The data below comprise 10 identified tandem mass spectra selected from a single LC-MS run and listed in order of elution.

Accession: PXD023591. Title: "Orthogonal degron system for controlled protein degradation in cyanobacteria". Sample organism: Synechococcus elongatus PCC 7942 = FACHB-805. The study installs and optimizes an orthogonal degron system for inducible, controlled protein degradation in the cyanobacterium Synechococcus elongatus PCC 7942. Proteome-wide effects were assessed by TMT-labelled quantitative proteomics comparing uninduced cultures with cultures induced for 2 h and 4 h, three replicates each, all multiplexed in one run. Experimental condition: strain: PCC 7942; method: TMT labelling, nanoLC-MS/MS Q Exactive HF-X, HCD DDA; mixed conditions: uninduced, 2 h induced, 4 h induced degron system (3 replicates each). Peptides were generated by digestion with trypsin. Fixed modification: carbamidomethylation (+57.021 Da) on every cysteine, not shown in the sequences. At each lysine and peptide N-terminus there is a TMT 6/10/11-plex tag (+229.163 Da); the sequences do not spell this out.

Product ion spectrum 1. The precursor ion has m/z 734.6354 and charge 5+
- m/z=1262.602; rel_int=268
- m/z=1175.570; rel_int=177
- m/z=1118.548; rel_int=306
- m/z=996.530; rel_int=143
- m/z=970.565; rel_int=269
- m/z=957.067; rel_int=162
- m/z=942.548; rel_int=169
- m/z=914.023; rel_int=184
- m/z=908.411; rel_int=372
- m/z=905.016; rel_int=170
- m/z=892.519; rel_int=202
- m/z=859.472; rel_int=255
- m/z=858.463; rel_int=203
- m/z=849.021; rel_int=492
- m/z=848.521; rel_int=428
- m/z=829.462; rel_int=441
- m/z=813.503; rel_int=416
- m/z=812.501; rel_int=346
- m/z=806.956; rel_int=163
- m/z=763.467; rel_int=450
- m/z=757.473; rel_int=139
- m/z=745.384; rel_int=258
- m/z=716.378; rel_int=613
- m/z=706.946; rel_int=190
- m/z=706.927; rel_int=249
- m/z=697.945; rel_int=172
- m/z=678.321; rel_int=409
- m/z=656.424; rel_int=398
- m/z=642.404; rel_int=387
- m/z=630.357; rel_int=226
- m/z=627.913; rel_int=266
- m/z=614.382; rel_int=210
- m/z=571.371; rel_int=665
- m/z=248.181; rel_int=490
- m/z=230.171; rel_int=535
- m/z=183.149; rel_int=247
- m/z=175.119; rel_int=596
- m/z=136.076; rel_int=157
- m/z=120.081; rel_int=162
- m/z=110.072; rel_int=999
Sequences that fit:
#1 GKVIGIDLGTTNSCVAVLEGGKPIIVTNR, 90%
Monoisotopic mass: 3668.1267 Da
Mass error: +3.8 ppm
Explained intensity: 41%
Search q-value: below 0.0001
Matched peaks:
y1 175.119
y7 812.501
y10^2 642.404
y11^2 706.927
y12^2 763.467
y14^2 848.521
b7^2 571.371
b8^2 627.913
b9^2 656.424
b10^2 706.946
b11^2 757.473
b10-18^2 697.945
intact tag 230.171
y14^2 M+1 849.021
Probably mixed in: QAASEILSGPITEPFSGDR (3+, m/z 735.39): y6 678.321, b5 716.378, b6 829.462, y8 908.411, b7 942.548, y10 1118.548, y11 1175.570, y12 1262.602

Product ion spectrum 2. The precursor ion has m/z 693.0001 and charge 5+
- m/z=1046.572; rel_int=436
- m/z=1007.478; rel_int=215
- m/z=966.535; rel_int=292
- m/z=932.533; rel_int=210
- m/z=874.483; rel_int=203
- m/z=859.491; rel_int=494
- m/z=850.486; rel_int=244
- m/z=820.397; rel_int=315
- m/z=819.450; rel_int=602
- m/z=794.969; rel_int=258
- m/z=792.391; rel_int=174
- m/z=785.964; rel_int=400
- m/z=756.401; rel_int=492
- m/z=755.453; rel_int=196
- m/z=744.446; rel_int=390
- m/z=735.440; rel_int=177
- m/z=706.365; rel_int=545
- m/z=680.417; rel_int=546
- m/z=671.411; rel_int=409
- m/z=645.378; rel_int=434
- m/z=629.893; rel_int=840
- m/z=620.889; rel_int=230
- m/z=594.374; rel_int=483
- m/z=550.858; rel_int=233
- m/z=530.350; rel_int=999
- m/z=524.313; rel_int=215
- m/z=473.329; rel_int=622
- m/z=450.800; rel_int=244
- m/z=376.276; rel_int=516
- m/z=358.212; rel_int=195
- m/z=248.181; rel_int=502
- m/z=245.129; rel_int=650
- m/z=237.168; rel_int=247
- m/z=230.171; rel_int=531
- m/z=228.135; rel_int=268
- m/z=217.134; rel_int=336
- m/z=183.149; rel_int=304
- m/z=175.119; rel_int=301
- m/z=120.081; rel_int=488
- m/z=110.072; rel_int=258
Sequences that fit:
#1 AKIELSSATQTEINLPFITATQDGPK, 99%
Monoisotopic mass: 3459.9433 Da
Mass error: +6.0 ppm
Explained intensity: 70%
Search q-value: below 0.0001
Matched peaks:
y1 376.276
y2 473.329
y2^2 237.168
y3 530.350
y4 645.378
y6 874.483
y8 1046.572
b4^2 450.800
b6^2 550.858
b7^2 594.374
b8^2 629.893
b9^2 680.417
b10^2 744.446
b11^2 794.969
b12^2 859.491
b8-18^2 620.889
b9-18^2 671.411
b10-18^2 735.440
b11-18^2 785.964
b12-18^2 850.486
internal-PF-28 217.134
internal-IN 228.135
internal-PF 245.129
internal-LPF 358.212
immonium F 120.081
intact tag 230.171
Probably mixed in: M(ox)TVELINPIAIEQGM(ox)R (3+, m/z 692.71): y1 175.119, b4 706.365, b5 819.450, y7 820.397, b6 932.533

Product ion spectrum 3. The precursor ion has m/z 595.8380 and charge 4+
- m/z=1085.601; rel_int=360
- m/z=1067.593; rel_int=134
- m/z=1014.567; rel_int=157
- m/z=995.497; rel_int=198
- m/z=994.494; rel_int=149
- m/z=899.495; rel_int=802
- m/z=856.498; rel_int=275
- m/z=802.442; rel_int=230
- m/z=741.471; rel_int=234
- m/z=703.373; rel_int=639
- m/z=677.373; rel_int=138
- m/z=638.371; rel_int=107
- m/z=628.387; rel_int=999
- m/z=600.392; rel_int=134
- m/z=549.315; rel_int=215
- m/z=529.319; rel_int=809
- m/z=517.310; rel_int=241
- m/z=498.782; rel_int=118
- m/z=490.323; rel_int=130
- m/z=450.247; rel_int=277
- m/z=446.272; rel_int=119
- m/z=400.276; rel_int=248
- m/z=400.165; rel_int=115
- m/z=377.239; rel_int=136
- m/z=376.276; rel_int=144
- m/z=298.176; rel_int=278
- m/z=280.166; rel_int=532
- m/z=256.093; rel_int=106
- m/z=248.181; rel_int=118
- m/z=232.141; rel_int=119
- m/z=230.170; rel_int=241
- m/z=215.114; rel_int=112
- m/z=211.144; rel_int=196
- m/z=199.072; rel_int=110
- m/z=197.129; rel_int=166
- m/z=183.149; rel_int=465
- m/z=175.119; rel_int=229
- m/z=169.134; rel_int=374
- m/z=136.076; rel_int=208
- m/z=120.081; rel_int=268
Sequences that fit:
#1 GLEVIDTGAPISVPVGEATLGR, 99%
Monoisotopic mass: 2379.3212 Da
Mass error: +0.7 ppm
Explained intensity: 79%
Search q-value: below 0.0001
Matched peaks:
y1 175.119
y2 232.141
y4 446.272
y5 517.310
y7 703.373
y8 802.442
y9 899.495
y9^2 450.247
b2 400.276
b3 529.319
b4 628.387
b5 741.471
b6 856.498
b8 1014.567
b9 1085.601
y2-17 215.114
b9-18 1067.593
a4 600.392
internal-VP-28 169.134
internal-PI-28 183.149
internal-VP 197.129
internal-PI 211.144
internal-PIS-18 280.166
internal-PIS 298.176
intact tag 230.170

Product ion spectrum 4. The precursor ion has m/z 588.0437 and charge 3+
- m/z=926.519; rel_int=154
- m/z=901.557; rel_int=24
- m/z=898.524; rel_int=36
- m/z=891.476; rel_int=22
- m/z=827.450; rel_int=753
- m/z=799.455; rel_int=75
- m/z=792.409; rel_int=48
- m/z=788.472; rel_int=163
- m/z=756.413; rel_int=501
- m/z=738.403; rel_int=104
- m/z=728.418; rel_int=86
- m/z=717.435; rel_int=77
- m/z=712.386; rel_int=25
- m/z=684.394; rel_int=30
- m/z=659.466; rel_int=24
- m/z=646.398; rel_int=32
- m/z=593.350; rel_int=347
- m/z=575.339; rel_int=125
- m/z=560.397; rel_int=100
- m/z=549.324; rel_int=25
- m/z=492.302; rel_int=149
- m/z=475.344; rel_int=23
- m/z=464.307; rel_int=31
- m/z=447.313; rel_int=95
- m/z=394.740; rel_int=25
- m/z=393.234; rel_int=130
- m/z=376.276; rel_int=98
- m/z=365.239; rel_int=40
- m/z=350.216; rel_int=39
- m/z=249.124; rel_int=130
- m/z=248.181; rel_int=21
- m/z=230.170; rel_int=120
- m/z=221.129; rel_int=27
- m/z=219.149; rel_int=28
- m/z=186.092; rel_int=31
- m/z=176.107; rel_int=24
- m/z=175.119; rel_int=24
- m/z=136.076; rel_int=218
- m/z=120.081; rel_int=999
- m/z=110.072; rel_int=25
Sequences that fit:
#1 TTLTAAITTVLAK, 90%
Monoisotopic mass: 1761.1017 Da
Mass error: +4.3 ppm
Explained intensity: 15%
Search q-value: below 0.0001
Matched peaks:
y1 376.276
y2 447.313
y3 560.397
y4 659.466
b4 646.398
b5 717.435
b6 788.472
b7 901.557
intact tag 230.170

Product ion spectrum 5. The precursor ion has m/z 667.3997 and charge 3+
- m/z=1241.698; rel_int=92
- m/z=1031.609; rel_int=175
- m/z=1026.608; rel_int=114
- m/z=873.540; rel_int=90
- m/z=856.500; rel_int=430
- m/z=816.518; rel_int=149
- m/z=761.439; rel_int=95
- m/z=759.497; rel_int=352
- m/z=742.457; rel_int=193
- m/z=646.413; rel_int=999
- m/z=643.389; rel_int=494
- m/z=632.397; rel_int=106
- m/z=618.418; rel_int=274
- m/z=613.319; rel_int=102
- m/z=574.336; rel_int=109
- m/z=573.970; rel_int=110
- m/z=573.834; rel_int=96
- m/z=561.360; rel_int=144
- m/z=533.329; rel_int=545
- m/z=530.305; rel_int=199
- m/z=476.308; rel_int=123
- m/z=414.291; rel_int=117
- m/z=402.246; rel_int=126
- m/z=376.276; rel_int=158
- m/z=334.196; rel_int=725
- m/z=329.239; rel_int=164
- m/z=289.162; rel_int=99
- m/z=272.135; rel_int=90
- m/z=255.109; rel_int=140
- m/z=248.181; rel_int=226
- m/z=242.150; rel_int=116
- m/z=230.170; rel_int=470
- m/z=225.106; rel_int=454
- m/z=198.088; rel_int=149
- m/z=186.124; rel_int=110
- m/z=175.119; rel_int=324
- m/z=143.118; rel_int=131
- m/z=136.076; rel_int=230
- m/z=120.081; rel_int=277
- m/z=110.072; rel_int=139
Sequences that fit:
#1 VFGLIGGTGINVLQLNR, 99%
Monoisotopic mass: 1999.1781 Da
Mass error: -0.4 ppm
Explained intensity: 64%
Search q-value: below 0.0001
Matched peaks:
y1 175.119
y2 289.162
y3 402.246
y4 530.305
y5 643.389
y6 742.457
y7 856.500
y9 1026.608
y12 1241.698
b1 329.239
b2 476.308
b3 533.329
b4 646.413
b5 759.497
b6 816.518
b7 873.540
b9 1031.609
y2-17 272.135
a4 618.418
internal-LQ 242.150
immonium F 120.081
intact tag 230.170

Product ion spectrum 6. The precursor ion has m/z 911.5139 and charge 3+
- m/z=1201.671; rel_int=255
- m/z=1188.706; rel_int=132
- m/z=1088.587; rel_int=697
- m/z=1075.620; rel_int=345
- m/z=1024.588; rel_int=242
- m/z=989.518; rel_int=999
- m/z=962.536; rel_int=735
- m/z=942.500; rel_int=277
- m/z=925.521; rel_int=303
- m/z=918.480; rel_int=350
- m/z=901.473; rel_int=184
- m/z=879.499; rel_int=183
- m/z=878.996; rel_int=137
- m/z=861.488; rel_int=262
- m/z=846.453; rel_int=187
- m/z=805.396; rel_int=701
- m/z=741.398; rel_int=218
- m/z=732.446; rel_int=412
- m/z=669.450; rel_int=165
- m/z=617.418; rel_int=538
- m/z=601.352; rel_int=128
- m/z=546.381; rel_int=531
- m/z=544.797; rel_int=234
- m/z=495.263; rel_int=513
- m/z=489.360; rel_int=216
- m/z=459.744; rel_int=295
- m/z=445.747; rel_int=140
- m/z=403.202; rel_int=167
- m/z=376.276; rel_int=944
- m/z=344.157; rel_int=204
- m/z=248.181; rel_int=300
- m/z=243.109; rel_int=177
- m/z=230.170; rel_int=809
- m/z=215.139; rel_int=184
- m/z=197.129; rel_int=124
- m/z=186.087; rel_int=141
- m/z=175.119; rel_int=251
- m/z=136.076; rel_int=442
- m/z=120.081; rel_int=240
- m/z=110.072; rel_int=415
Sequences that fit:
#1 AM(ox)LEDIAVLTGGQLITEDAGLK, 99%
Monoisotopic mass: 2731.5083 Da
Mass error: +4.2 ppm
Explained intensity: 69%
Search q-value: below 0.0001
Matched peaks:
y1 376.276
y2 489.360
y3 546.381
y4 617.418
y5 732.446
y6 861.488
y7 962.536
y8 1075.620
y9 1188.706
b5 805.396
b6 918.480
b7 989.518
b8 1088.587
b9 1201.671
b5-64 741.398
b7-64 925.521
b8-64 1024.588
internal-GQ 186.087
internal-LT-18 197.129
internal-LT 215.139
internal-GGQ 243.109
internal-TGGQ 344.157
intact tag 230.170

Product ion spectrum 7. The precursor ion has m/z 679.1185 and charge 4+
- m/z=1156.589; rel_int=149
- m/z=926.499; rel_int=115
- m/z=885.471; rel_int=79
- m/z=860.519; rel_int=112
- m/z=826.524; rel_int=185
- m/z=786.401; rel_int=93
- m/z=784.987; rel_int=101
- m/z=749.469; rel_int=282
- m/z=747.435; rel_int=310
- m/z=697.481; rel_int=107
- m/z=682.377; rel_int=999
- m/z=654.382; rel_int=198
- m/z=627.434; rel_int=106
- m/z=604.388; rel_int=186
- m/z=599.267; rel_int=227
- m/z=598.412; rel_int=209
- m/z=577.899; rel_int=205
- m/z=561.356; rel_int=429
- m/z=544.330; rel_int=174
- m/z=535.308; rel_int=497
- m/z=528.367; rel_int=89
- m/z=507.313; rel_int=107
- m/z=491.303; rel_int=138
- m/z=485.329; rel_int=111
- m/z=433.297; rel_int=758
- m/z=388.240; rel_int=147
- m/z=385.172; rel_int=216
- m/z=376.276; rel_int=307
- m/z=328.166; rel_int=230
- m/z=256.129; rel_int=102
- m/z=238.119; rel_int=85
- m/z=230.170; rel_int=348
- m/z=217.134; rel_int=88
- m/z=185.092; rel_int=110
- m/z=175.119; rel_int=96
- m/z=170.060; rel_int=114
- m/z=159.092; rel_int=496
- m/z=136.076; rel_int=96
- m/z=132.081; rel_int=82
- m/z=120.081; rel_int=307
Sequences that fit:
#1 ASFFPFTEPSAEVDVLWQGK, 90%
Monoisotopic mass: 2712.4205 Da
Mass error: +9.0 ppm
Explained intensity: 71%
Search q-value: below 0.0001
Matched peaks:
y1 376.276
y2 433.297
y3 561.356
y4 747.435
y5 860.519
b2 388.240
b3 535.308
b4 682.377
b6 926.499
b8 1156.589
y3-17 544.330
y14-18^2 885.471
a3 507.313
a4 654.382
internal-PS 185.092
internal-PSA-18 238.119
internal-PSA 256.129
internal-EPSA 385.172
internal-PSAEVD 599.267
immonium F 120.081
immonium W 159.092
intact tag 230.170

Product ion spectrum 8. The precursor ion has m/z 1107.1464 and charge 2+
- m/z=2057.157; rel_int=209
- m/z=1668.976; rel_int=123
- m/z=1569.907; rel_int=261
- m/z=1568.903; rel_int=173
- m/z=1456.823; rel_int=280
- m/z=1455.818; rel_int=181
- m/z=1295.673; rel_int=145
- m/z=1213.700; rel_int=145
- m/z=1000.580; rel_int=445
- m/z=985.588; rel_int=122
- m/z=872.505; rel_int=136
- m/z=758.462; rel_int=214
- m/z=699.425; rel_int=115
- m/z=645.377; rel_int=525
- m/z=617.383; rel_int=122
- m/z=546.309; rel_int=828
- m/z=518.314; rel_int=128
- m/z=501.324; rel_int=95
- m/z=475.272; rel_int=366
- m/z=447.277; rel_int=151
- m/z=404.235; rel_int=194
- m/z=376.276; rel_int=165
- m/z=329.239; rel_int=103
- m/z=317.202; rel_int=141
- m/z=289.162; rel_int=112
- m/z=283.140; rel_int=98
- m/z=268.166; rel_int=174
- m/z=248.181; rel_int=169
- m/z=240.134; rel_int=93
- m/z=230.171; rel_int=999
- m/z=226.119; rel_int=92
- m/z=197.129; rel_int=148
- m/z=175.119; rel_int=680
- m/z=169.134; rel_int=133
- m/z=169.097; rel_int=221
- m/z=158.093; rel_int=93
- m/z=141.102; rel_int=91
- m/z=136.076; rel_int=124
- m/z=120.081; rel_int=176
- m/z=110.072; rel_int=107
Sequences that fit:
#1 SSAAVLGGLIDIGNTVLLDR, 99%
Monoisotopic mass: 2212.2630 Da
Mass error: +6.9 ppm
Explained intensity: 70%
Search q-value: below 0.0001
Matched peaks:
y1 175.119
y9 1000.580
y14 1455.818
y15 1568.903
b1 317.202
b2 404.235
b3 475.272
b4 546.309
b5 645.377
b6 758.462
b8 872.505
b9 985.588
b11 1213.700
y1-17 158.093
a3 447.277
a4 518.314
a5 617.383
intact tag 230.171
y14 M+1 1456.823
y15 M+1 1569.907

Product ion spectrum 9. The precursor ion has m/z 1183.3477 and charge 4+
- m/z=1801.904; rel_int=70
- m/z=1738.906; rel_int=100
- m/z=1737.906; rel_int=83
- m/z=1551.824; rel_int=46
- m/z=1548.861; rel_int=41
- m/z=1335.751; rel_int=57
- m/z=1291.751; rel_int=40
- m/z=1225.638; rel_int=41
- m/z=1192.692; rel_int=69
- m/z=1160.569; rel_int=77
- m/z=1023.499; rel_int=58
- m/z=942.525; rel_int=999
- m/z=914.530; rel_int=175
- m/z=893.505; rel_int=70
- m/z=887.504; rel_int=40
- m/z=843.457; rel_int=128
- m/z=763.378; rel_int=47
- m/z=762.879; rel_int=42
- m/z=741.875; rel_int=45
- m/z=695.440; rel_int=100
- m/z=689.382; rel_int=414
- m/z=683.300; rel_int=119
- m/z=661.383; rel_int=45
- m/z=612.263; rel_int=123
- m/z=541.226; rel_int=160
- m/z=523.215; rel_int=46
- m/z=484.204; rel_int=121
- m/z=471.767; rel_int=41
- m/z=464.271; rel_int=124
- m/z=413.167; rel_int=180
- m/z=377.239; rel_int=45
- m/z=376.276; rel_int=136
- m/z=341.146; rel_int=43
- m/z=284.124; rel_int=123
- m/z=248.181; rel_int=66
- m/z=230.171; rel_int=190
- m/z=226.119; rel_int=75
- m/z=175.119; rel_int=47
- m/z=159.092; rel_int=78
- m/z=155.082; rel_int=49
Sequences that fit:
#1 FSPQPGVPADEAGAAIAAESSTGTWTTVWTDLLTDM(ox)DRYK, 90%
Monoisotopic mass: 4729.3263 Da
Mass error: +7.5 ppm
Explained intensity: 79%
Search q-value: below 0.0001
Matched peaks:
y1 376.276
y3 695.440
y12 1801.904
b1 377.239
b2 464.271
b4 689.382
b6 843.457
b7 942.525
b10 1225.638
b16 1737.906
y5-64 893.505
y9-64 1335.751
y11-64 1551.824
a4 661.383
a7 914.530
internal-PG 155.082
internal-PQ 226.119
internal-PAD 284.124
internal-PADE 413.167
internal-PADEA 484.204
internal-PADEAG 541.226
immonium W 159.092
intact tag 230.171
b16 M+1 1738.906

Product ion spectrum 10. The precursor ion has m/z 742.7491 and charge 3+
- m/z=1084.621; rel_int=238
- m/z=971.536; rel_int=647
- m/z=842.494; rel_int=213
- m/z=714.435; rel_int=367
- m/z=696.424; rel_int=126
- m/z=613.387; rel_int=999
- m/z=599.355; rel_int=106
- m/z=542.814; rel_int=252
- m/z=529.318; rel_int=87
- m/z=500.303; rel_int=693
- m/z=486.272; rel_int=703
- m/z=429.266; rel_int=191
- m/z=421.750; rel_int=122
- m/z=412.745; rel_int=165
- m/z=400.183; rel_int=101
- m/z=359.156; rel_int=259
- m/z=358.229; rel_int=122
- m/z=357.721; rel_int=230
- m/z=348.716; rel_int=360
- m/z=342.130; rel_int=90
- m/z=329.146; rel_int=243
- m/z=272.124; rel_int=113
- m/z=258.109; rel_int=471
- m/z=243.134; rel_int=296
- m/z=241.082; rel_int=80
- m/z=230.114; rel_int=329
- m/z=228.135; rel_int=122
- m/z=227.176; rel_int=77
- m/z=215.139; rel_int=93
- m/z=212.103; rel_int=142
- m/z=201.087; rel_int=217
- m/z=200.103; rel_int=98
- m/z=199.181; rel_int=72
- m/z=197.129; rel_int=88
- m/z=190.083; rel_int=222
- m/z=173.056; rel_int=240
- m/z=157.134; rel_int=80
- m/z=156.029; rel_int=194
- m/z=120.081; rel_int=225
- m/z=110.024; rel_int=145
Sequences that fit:
#1 QAAITQELLEVVAGAEALNG, 90%
Monoisotopic mass: 2225.2106 Da
Mass error: +6.7 ppm
Explained intensity: 69%
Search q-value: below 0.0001
Matched peaks:
y2 190.083
b1 358.229
b2 429.266
b3 500.303
b4 613.387
b5 714.435
b6 842.494
b7 971.536
b8 1084.621
y2-17 173.056
b5-18 696.424
internal-IT-18 197.129
internal-LL-28 199.181
internal-AGA 200.103
internal-AE 201.087
internal-TQ-18 212.103
internal-IT 215.139
internal-LL 227.176
internal-LN 228.135
internal-TQ 230.114
internal-EL 243.134
internal-QE 258.109
internal-AEA 272.124
internal-AGAE 329.146
internal-TQE 359.156